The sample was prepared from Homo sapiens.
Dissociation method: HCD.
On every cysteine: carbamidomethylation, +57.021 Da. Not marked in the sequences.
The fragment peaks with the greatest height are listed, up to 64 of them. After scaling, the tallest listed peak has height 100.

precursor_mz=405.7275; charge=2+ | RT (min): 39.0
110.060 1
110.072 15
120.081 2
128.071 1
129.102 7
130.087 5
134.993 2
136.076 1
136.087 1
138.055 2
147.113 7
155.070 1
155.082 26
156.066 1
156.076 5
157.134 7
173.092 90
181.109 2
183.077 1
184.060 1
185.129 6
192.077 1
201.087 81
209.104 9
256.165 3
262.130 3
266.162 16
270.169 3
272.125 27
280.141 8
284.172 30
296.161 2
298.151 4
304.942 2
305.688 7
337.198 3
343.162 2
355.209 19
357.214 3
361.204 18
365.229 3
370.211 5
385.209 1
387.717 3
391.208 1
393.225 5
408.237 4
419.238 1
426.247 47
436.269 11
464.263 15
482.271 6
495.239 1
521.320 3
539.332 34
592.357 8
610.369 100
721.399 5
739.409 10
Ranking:
#1 AEALAAHK (99%)
PTMs: none
Chemical formula: C35H59N11O11
Monoisotopic mass: 809.4396 Da
Share of listed intensity explained: 84%
Cleavages seen: 7 of 7
Protein's organism: Homo sapiens
Observed mass: 809.440 Da
Labelled peaks:
110.07: imm H
129.10: y1-H2O+
130.09: y1-NH3+
147.11: y1+
157.13: AL-CO internal
173.09: a2+
181.11: AH-CO internal
183.08: b2-H2O+
185.13: AL internal
201.09: b2+
209.10: AH internal
256.17: ALA internal
266.16: y2-H2O+
270.17: y5++
272.13: b3+
280.14: AAH internal
284.17: y2+
305.69: y6++
337.20: y3-H2O+
355.21: y3+
357.21: a4+
361.20: y7-H2O++
370.21: y7++
385.21: b4+
393.23: LAAH internal
408.24: y4-H2O+
426.25: y4+
539.33: y5+
610.37: y6+
721.40: y7-H2O+
739.41: y7+